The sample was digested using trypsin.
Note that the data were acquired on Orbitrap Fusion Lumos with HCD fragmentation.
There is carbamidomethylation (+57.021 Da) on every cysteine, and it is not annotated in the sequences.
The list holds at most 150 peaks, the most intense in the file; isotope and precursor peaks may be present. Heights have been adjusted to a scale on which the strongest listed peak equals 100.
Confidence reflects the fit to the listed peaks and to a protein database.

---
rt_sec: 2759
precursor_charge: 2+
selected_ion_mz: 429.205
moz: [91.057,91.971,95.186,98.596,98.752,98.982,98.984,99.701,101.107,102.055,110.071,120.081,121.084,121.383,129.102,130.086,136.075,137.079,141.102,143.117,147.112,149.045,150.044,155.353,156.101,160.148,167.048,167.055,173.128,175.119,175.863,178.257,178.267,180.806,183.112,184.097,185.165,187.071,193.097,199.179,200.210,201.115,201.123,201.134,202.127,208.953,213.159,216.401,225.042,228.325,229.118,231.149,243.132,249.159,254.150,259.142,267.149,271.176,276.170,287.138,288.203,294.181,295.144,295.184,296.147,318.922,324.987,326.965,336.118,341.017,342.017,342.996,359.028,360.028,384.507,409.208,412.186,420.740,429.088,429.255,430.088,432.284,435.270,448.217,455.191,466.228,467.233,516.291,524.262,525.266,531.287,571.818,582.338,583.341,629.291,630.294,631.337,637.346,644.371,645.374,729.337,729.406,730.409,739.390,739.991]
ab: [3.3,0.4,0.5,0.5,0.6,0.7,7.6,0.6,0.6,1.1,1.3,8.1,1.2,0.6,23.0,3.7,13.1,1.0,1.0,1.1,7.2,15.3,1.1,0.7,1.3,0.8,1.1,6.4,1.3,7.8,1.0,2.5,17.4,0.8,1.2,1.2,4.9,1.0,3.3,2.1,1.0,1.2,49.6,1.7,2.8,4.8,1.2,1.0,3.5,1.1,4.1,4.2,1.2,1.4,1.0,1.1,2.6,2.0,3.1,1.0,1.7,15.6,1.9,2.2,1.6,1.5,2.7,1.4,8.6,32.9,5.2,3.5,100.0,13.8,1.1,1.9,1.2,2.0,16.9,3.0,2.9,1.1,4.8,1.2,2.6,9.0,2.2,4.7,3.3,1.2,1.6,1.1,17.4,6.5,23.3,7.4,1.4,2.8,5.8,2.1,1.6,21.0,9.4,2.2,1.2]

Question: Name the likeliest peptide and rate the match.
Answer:
1. DLYGDFK, 99%

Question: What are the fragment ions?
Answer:
m/z 101.107: imm K
m/z 120.081: imm F
m/z 121.084: imm F isotope
m/z 129.102: y1-H2O
m/z 130.086: y1-NH3
m/z 136.075: imm Y
m/z 137.079: imm Y isotope
m/z 147.112: y1
m/z 201.123: a2
m/z 202.127: a2 isotope
m/z 229.118: b2
m/z 276.170: y2-H2O
m/z 294.181: y2
m/z 295.184: y2 isotope
m/z 336.118: int(YGD)
m/z 409.208: y3
m/z 448.217: y4-H2O
m/z 466.228: y4
m/z 467.233: y4 isotope
m/z 629.291: y5
m/z 630.294: y5 isotope